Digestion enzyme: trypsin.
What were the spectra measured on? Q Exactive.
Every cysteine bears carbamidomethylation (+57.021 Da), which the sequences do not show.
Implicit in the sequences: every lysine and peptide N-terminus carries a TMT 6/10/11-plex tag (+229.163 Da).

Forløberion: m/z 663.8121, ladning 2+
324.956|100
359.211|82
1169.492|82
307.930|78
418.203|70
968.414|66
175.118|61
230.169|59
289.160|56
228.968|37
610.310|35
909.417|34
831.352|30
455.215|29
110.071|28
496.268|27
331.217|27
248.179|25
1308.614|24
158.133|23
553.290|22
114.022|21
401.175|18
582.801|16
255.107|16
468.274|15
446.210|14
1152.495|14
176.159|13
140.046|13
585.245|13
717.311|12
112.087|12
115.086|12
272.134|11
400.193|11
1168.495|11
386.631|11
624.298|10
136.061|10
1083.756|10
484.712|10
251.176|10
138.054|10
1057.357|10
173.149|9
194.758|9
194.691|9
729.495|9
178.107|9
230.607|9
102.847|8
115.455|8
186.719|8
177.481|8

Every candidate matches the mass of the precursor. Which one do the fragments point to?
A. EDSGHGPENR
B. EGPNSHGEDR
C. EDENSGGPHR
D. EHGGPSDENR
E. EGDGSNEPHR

Answer: D (EHGGPSDENR).

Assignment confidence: 0.98
Interpreted peaks:
b1	359.211
y3	418.203
y9	968.414
y1	175.118
intact tag	230.169
y2	289.160
b4	610.310
b7	909.417
y8	831.352
b7 2+	455.215
imm. H	110.071
b2	496.268
a1	331.217
b3	553.290
y3-NH3	401.175
a2	468.274
b7-H2O 2+	446.210
b9	1152.495
y6	717.311
imm. R-NH3	112.087
y2-NH3	272.134
y3-H2O	400.193
y9 2+	484.712